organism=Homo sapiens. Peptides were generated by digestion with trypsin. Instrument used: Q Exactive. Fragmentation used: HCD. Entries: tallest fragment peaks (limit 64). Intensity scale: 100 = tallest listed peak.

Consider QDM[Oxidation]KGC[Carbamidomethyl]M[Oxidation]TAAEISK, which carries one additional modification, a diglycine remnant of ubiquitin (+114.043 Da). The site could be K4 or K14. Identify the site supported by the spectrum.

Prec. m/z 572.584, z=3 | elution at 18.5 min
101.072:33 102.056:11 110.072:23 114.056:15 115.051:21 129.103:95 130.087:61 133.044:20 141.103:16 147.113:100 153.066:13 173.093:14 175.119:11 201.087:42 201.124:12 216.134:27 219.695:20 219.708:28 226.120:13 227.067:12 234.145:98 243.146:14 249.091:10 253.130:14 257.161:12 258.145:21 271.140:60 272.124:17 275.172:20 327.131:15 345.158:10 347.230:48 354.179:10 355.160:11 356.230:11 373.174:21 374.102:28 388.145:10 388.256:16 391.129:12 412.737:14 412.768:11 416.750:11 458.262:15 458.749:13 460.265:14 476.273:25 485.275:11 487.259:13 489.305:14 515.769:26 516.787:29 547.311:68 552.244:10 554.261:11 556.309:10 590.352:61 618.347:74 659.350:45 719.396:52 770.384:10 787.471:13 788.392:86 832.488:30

Assigned site K4: QDM[Oxidation]K[GG]GC[Carbamidomethyl]M[Oxidation]TAAEISK. Placement on K4 fits y1 at 147.113, y2 at 234.145 and y6 at 618.347; placement on K14 does not.

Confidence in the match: 99%
Marked peaks: 101.072 -> a1 | 102.056 -> imm. E | 129.103 -> y1-H2O | 130.087 -> y1-NH3 | 133.044 -> imm. C(cam) | 147.113 -> y1 | 216.134 -> y2-H2O | 227.067 -> b2-NH3 | 234.145 -> y2 | 272.124 -> internal AAE | 327.131 -> b3-CH4SO | 347.230 -> y3 | 373.174 -> internal TAAE | 374.102 -> b3-NH3 | 391.129 -> b3 | 458.262 -> y4-H2O | 476.273 -> y4 | 547.311 -> y5 | 618.347 -> y6 | 719.396 -> y7